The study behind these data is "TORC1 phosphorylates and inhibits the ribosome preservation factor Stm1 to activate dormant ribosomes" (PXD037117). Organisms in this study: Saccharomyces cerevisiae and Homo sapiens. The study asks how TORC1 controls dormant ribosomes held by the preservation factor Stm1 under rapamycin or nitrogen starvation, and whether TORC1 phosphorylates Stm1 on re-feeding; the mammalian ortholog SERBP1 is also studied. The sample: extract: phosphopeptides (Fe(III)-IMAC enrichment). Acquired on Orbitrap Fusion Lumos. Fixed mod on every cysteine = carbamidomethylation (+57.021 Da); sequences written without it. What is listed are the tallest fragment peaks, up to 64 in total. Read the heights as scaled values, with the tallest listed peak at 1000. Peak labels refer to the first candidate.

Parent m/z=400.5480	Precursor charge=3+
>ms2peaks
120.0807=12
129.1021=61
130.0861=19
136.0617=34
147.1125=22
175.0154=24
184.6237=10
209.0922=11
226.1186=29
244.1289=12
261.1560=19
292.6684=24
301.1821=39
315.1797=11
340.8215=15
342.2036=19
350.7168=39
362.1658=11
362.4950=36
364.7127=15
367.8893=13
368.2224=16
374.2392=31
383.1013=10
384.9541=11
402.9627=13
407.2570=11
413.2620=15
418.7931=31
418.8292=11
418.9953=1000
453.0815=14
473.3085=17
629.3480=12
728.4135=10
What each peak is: no assignments
Peptide candidates: not identified
Precursor neutral mass: 1198.622 Da